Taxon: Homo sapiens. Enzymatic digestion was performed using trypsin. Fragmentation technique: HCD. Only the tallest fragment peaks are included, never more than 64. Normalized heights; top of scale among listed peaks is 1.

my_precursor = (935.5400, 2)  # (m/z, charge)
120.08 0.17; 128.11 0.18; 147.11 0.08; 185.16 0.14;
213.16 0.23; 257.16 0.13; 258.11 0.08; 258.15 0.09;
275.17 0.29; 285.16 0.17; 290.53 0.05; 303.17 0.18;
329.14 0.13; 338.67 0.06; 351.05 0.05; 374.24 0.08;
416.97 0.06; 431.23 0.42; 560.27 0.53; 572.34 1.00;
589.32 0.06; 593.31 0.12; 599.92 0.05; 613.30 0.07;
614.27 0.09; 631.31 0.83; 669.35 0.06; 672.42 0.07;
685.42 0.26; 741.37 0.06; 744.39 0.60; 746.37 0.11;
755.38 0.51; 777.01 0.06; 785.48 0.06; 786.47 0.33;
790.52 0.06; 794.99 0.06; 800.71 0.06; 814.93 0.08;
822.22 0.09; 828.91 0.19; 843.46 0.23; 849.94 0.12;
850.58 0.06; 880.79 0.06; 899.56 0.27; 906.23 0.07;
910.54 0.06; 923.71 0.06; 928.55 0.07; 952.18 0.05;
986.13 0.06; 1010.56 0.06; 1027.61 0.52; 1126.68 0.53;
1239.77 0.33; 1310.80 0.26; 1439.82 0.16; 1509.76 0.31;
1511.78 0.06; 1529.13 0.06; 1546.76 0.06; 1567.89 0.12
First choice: [Acetyl]-IFQEALVQITLPTVQK
Assignment confidence: 99%
Other candidates: nothing close
Modified residues: acetylation on the N-terminus | Precursor mass error: +2.3 ppm | Backbone bonds with an ion: 13 of 15 | From protein: Protein Niban 1 (NIBAN1, Q9BZQ8) | Position in protein: 495-510 | Protein's organism: Homo sapiens | Measured neutral mass: 1869.065 Da
Peak annotations: imm F (120.08), a1 (128.11), y1 (147.11), int LV-CO (185.16), int LV (213.16), y2-H2O (257.16), y2-NH3 (258.15), y2 (275.17), b2-H2O (285.16), b2 (303.17), int QEA (329.14), y3 (374.24), b3 (431.23), b4 (560.27), y5 (572.34), b5-H2O (613.30), b5 (631.31), y6 (685.42), b6 (744.39), y7 (786.47), b7 (843.46), y8 (899.56), y9 (1027.61), y10 (1126.68), y11 (1239.77), y12 (1310.80), y14 (1567.89)